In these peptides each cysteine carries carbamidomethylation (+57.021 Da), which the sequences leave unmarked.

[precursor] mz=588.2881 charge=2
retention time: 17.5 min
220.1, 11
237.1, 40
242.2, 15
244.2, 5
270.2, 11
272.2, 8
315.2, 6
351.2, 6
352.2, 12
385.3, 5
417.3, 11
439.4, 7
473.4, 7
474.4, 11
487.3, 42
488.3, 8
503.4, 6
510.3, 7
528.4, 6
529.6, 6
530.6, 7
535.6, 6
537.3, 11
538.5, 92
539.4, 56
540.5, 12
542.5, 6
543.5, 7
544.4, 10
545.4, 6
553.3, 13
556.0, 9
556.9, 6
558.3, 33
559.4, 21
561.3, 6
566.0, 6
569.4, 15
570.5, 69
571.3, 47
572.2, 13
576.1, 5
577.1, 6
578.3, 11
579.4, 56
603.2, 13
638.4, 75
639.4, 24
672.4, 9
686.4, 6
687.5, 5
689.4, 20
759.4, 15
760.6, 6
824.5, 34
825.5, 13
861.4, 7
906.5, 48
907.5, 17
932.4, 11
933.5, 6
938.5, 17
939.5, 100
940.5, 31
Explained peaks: 244.2 -> y2, 315.2 -> y3, 638.4 -> y6, 824.5 -> y8, 939.5 -> y9, 237.1 -> b2, 352.2 -> b3, 861.4 -> b8, 932.4 -> b9, 510.3 -> a5, 579.4 -> precursor-H2O 2+, 639.4 -> y6 isotope, 825.5 -> y8 isotope, 933.5 -> b9 isotope, 940.5 -> y9 isotope
Leading candidate: VHN(+0.98)GEPPEAPK
Assignment confidence: 0.85
Modifications: deamidation on N3
Calculated mass: 1174.5619 Da
Precursor error: -0.2 ppm
Intensity explained: 35%
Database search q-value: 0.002
Source protein: Serine/threonine-protein kinase PknB (pknB, P9WI81)
Location: 276-286
Organism: Mycobacterium tuberculosis
Measured neutral mass: 1174.562 Da
Order not fixed by the main ion series: V1-H2, G4-E5, P6-E8, P10-K11

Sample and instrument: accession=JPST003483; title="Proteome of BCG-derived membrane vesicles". Material from Mycobacterium tuberculosis variant bovis BCG was analysed. The peptides come from proteins digested with trypsin. Which instrument? LTQ Orbitrap Velos Pro. Low-resolution MS/MS; allow 0.5 m/z on fragment masses.